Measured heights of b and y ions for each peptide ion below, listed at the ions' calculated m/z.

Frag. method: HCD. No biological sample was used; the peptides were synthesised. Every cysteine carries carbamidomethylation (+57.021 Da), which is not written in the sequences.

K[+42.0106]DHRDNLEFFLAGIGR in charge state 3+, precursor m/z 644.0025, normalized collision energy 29
175.119	7 (y1)
286.140	31 (b2)
402.246	48 (y4)
404.688	23 (b6^2)
461.230	23 (b7^2)
473.283	74 (y5)
525.752	100 (b8^2)
586.367	56 (y6)
599.286	87 (b9^2)
672.820	51 (b10^2)
729.362	10 (b11^2)
733.436	34 (y7)
764.881	7 (b12^2)
822.934	19 (y14^2)
880.504	46 (y8)
1009.547	10 (y9)
1050.496	21 (b8)
1197.565	9 (b9)

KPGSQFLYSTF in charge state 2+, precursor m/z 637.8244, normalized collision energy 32
166.086	93 (y1)
226.155	4 (b2)
267.134	77 (y2)
283.176	2 (b3)
323.171	4 (b6^2)
354.166	7 (y3)
379.713	5 (b7^2)
461.245	2 (b8^2)
498.267	13 (b5)
504.761	2 (b9^2)
517.229	25 (y4)
630.313	26 (y5)
645.336	49 (b6)
758.420	100 (b7)
921.483	69 (b8)
1008.515	37 (b9)
1109.563	17 (b10)

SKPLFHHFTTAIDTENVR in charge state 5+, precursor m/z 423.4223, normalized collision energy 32
157.097	1 (b3^2)
175.119	43 (y1)
194.619	1 (y3^2)
216.134	26 (b2)
274.187	26 (y2)
309.664	1 (y5^2)
365.863	1 (b9^3)
388.230	100 (y3)
424.232	6 (b7^2)
497.767	5 (b8^2)
499.261	17 (b13^3)
517.273	25 (y4)
548.290	6 (b9^2)
563.278	1 (y14^3)
598.814	13 (b10^2)
618.321	25 (y5)
633.323	4 (y16^3)
634.333	30 (b11^2)
690.875	3 (b12^2)
710.398	4 (b6)
733.348	21 (y6)
748.388	4 (b13^2)
847.457	2 (b7)
863.433	2 (b15^2)
920.455	1 (b16^2)

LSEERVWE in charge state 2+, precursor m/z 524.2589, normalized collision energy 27
148.060	19 (y1)
201.123	31 (b2)
334.140	17 (y2)
357.693	1 (b6^2)
424.201	2 (y6^2)
433.208	1 (y3)
450.732	9 (b7^2)
459.209	1 (b4)
467.717	3 (y7^2)
589.309	8 (y4)
615.310	10 (b5)
714.378	27 (b6)
718.352	27 (y5)
847.394	77 (y6)
900.457	19 (b7)
934.427	100 (y7)

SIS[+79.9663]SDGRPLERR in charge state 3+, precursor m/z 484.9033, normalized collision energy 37
166.114	9 (y2^2)
175.119	100 (y1)
201.123	15 (b2)
331.220	9 (y2)
335.703	8 (y5^2)
442.265	54 (y7^2)
543.294	15 (y9^2)
670.399	14 (y5)

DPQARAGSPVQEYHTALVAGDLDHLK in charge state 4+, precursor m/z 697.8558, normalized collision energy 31
147.113	23 (y1)
213.087	16 (b2)
260.197	10 (y2)
313.187	7 (y5^2)
341.146	7 (b3)
370.701	6 (y6^2)
392.191	13 (b8^2)
397.256	28 (y3)
399.211	17 (y7^2)
412.183	4 (b4)
434.730	24 (y8^2)
440.717	21 (b9^2)
490.251	7 (b10^2)
512.283	20 (y4)
546.594	8 (b15^3)
554.281	4 (b11^2)
561.290	4 (y15^3)
568.284	7 (b5)
570.273	15 (b16^3)
618.802	8 (b12^2)
625.367	29 (y5)
626.848	5 (y12^2)
669.350	19 (y18^3)
695.378	11 (y13^2)
696.342	10 (b7)
700.334	4 (b13^2)
740.394	29 (y6)
768.863	10 (b14^2)
783.374	40 (b8)
797.415	100 (y7)
816.759	6 (y23^3)
819.387	20 (b15^2)
841.431	16 (y15^2)
854.906	72 (b16^2)
859.445	10 (y24^3)
868.452	92 (y8)
905.460	13 (y16^2)
911.448	73 (b17^2)
960.982	20 (b18^2)
967.521	27 (y9)
979.496	12 (b10)
996.500	6 (b19^2)
1003.521	9 (y18^2)
1080.605	14 (y10)
1151.642	8 (y11)
1236.597	4 (b12)
1252.690	6 (y12)
1399.660	3 (b13)

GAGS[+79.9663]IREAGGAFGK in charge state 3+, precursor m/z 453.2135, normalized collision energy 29
129.066	100 (b2)
147.113	49 (y1)
186.087	11 (b3)
204.134	93 (y2)
240.134	5 (y5^2)
268.645	7 (y6^2)
351.203	70 (y3)
422.240	14 (y4)
446.735	32 (y9^2)
479.261	21 (y5)
503.277	53 (y10^2)
536.283	74 (y6)
607.320	43 (y7)
615.287	13 (y12^2)
736.362	65 (y8)

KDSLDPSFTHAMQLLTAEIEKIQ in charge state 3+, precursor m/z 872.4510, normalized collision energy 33
147.076	46 (y1)
244.129	34 (b2)
259.153	4 (y4^2)
260.160	48 (y2)
331.161	6 (b3)
372.182	4 (b7^2)
388.255	52 (y3)
444.245	10 (b4)
517.298	28 (y4)
559.272	100 (b5)
564.770	36 (b10^2)
600.288	58 (b11^2)
630.382	16 (y5)
665.808	22 (b12^2)
729.838	60 (b13^2)
743.357	4 (b7)
759.425	12 (y6)
786.380	44 (b14^2)
830.462	16 (y7)
842.922	22 (b15^2)
890.425	6 (b8)
893.446	10 (b16^2)
928.964	8 (b17^2)
931.509	24 (y8)
980.514	4 (y17^2)
991.473	16 (b9)
993.485	20 (b18^2)
1029.040	6 (y18^2)
1044.594	12 (y9)
1050.027	4 (b19^2)
1128.532	8 (b10)
1157.678	6 (y10)
1199.569	6 (b11)
1330.610	2 (b12)

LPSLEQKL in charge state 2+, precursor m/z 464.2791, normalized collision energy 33
132.102	35 (y1)
211.144	17 (b2)
260.197	25 (y2)
298.176	14 (b3)
388.255	15 (y3)
398.732	8 (b7^2)
407.737	100 (y7^2)
517.298	10 (y4)
540.303	4 (b5)
630.382	23 (y5)
668.361	2 (b6)
717.414	64 (y6)
796.456	8 (b7)
814.467	48 (y7)

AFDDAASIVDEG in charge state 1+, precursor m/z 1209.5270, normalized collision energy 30
205.082	9 (y2)
219.113	22 (b2)
320.109	17 (y3)
334.140	30 (b3)
419.177	15 (y4)
449.167	91 (b4)
520.204	100 (b5)
591.241	72 (b6)
678.273	70 (b7)
791.357	13 (b8)
890.425	7 (b9)
1005.452	6 (b10)

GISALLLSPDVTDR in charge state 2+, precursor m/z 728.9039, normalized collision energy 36
171.113	14 (b2)
175.119	41 (y1)
258.145	15 (b3)
290.146	3 (y2)
329.182	33 (b4)
391.194	6 (y3)
395.190	2 (y7^2)
442.266	28 (b5)
490.262	55 (y4)
555.350	9 (b6)
605.289	7 (y5)
702.342	52 (y6)
789.374	96 (y7)
902.458	100 (y8)
1015.542	69 (y9)
1128.626	22 (y10)
1199.663	4 (y11)
1286.695	6 (y12)

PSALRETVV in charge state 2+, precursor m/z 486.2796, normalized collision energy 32
118.086	12 (y1)
185.092	13 (b2)
217.155	4 (y2)
256.129	4 (b3)
327.682	4 (b6^2)
378.206	31 (b7^2)
427.740	7 (b8^2)
525.314	2 (b5)
603.346	6 (y5)
654.357	4 (b6)
716.430	12 (y6)
755.405	26 (b7)
787.467	44 (y7)
854.473	14 (b8)
874.499	100 (y8)